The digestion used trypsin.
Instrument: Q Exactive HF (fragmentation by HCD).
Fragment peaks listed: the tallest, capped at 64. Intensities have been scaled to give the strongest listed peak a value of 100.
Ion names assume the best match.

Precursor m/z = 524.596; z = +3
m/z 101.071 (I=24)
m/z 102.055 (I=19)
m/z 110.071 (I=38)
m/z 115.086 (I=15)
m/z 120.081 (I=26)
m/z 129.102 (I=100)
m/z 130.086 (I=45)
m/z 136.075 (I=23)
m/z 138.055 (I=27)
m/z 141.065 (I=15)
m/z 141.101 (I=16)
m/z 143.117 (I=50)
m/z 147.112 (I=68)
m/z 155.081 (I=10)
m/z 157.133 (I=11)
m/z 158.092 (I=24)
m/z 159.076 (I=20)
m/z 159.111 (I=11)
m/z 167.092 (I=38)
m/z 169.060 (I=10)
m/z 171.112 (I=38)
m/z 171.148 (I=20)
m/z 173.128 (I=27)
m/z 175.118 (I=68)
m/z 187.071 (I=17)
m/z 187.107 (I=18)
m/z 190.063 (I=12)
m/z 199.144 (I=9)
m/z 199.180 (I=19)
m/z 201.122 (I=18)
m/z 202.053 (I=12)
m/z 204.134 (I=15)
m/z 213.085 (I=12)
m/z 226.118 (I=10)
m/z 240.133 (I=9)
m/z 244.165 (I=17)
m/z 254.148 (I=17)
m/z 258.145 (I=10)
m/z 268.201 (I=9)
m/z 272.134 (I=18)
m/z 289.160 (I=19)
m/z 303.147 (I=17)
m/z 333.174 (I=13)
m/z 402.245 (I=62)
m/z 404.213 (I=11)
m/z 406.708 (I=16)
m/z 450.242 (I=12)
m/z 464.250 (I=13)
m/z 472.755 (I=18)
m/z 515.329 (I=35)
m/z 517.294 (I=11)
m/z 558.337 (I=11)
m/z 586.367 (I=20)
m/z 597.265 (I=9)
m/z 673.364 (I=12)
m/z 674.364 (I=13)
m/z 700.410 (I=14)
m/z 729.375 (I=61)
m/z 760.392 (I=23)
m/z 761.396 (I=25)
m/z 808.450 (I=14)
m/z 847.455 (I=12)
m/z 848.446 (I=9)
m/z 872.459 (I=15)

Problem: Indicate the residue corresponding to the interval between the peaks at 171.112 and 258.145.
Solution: Observed 87.033, residue mass 87.032, matched to serine (S).

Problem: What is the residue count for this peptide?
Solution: Residue count: 14.

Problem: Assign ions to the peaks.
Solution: y1 +R at 175.118, y2 +N at 289.160, y3 +I at 402.245, y4 +L at 515.329, y5 +A at 586.367, y6 +N at 700.410, b1 +[Carbamidomethyl]-I at 171.112, b2 +S at 258.145, b5 +SHD at 597.265, y1-17 at 158.092, y2-17 at 272.134, b2-18 at 240.133, a1 at 143.117, imm H at 110.071

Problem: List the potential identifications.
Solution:
1. [Carbamidomethyl]-ISSHDSSTNALINR - strong, 85%

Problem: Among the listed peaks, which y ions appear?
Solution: y1, y2, y3, y4, y5 and y6.

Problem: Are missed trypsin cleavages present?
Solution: None.